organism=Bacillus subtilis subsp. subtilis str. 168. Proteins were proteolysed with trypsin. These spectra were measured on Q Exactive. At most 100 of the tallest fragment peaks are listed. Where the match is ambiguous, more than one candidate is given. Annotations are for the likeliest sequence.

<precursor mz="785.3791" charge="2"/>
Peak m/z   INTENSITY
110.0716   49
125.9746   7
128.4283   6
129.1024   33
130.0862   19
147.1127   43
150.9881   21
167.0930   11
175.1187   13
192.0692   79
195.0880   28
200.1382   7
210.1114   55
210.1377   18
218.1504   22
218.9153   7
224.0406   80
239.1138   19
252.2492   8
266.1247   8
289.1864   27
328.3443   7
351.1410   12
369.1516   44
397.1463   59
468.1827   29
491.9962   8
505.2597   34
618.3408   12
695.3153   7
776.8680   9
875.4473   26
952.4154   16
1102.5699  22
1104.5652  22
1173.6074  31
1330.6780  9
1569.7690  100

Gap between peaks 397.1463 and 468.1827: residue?
The gap amounts to 71.0364; the matching residue is alanine (A) at residue mass 71.0371.

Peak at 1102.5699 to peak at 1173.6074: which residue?
They sit 71.0375 apart, and that matches alanine (A) (residue mass 71.0371).

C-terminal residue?
Lysine, symbol K.

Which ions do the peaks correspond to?
147.1127 y1 +K
218.1504 y2 +A
289.1864 y3 +A
505.2597 y5 +TD
618.3408 y6 +I
875.4473 y8 +EQ
1102.5699 y10 +NL
1173.6074 y11 +A
397.1463 b4
468.1827 b5 +A
695.3153 b7 +NL
952.4154 b9 +EQ
129.1024 y1-H2O
130.0862 y1-NH3
200.1382 y2-H2O
369.1516 a4
776.8680 precursor-NH3 2+
167.0930 internal GH-CO
195.0880 internal GH
266.1247 internal GHA
110.0716 imm. H

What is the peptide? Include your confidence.
SDGHANLEQITDAAK
Estimated confidence: 99%

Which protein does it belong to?
UDP-glucose 6-dehydrogenase YwqF (ywqF, P96718), residues 90 to 104.

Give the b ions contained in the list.
b4, b5, b7 and b9.

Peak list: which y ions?
y1, y2, y3, y5, y6, y8, y10 and y11.

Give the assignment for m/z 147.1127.
m/z 147.1127 is identified as y1, representing the last residue (K), charge 1+.